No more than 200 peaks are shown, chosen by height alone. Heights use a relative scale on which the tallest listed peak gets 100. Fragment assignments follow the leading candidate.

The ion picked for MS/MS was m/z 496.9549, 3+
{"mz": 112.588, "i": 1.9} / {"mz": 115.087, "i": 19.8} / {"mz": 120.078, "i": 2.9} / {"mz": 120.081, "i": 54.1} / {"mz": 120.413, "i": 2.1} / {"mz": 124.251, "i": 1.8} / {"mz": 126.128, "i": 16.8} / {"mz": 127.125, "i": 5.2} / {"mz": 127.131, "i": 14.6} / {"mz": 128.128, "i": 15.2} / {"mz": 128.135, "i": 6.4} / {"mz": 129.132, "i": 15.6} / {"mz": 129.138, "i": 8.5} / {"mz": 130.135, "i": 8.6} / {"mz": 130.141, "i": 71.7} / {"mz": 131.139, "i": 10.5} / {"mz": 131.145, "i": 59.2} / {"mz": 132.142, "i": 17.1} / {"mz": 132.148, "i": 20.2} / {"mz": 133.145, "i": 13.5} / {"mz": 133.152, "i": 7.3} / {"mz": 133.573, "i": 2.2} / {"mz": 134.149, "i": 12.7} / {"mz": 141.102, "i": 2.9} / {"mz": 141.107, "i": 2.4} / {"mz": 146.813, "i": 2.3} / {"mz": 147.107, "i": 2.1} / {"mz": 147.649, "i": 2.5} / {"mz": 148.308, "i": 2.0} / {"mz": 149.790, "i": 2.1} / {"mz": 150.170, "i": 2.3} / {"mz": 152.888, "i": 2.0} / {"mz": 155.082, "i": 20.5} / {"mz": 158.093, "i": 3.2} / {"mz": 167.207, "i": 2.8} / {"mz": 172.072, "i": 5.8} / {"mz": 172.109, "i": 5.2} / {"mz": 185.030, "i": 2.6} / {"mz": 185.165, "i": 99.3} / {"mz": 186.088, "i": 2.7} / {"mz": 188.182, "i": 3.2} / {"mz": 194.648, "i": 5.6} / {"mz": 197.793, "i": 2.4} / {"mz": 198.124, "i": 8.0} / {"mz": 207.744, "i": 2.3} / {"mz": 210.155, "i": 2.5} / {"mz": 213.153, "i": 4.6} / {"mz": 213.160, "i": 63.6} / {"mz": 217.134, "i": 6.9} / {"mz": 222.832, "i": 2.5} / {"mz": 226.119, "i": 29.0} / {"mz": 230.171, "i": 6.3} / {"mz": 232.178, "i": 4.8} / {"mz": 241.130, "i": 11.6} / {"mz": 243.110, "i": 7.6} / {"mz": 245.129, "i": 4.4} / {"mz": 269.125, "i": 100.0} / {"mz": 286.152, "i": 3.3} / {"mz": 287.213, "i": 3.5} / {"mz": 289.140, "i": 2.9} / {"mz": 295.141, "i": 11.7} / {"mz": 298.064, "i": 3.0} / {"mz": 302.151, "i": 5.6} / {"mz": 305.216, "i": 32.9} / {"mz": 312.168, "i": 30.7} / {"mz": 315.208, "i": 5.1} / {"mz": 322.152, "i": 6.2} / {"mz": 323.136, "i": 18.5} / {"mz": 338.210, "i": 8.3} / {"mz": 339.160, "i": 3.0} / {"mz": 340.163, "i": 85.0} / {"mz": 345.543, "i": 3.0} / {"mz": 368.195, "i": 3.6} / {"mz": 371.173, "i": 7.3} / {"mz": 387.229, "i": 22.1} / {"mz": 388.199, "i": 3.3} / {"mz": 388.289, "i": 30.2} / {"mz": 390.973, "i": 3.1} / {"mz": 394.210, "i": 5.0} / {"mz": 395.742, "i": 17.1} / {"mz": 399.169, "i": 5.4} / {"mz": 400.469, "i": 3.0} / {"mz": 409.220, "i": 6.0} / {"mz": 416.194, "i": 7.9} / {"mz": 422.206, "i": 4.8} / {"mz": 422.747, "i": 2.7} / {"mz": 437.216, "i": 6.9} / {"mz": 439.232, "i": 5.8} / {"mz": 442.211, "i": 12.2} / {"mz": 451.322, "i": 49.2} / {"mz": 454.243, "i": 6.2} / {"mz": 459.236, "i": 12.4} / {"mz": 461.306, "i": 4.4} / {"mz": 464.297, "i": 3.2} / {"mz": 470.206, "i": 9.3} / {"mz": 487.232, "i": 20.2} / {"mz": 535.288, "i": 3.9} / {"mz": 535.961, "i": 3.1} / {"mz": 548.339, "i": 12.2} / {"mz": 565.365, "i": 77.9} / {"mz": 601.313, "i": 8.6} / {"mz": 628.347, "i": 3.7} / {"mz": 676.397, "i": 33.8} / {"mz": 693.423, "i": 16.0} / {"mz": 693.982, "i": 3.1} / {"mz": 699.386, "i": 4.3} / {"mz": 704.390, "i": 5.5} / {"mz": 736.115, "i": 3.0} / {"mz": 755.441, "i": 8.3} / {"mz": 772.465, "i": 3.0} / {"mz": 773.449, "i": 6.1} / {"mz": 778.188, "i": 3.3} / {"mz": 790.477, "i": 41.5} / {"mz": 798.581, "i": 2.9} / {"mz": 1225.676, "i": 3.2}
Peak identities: 451.322 (y1 +K[TMTpro]); 565.365 (y2 +N); 693.423 (y3 +Q); 790.477 (y4 +P); 395.742 (y4++); 213.160 (b2 +VL); 628.347 (b6); 699.386 (b7 +A); 548.339 (y2-NH3); 676.397 (y3-NH3); 772.465 (y4-H2O); 773.449 (y4-NH3); 387.229 (y4-NH3++); 422.747 (y5-NH3++); 185.165 (a2); 155.082 (internal-PG); 158.093 (internal-NA-CO); 172.072 (internal-GN); 186.088 (internal-NA); 198.124 (internal-PQ-CO); 217.134 (internal-FP-CO); 226.119 (internal-PQ); 243.110 (internal-QN); 245.129 (internal-FP); 269.125 (internal-PGN); 302.151 (internal-FPG); 340.163 (internal-PQN); 416.194 (internal-FPGN); 437.216 (internal-PGNAP); 120.081 (immonium F); 305.216 (intact tag); 126.128 (tag reporter); 127.125 (tag reporter); 127.131 (tag reporter); 128.128 (tag reporter); 128.135 (tag reporter); 129.132 (tag reporter); 129.138 (tag reporter); 130.135 (tag reporter); 130.141 (tag reporter); 131.139 (tag reporter); 131.145 (tag reporter); 132.142 (tag reporter); 132.148 (tag reporter); 133.145 (tag reporter); 133.152 (tag reporter); 134.149 (tag reporter)
Best hit: VLFPGNAPQNK[TMTpro]
Reliability: 99%
Error: +0.5 ppm | Explained intensity: 74% | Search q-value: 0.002 | Neutral mass: 1487.843 Da | Order not shown by the fragments: V1-L2, F3-N6

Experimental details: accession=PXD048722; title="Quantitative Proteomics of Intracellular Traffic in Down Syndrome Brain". The sample was prepared from Mus musculus. Recorded for this sample: strain: Ts65Dn x B6C3F1 offspring; material: cerebral cortex synaptic fraction; extract: Triton-insoluble synaptic fraction. Enzyme used for proteolysis: trypsin. Mass spectrometer used: Orbitrap Fusion.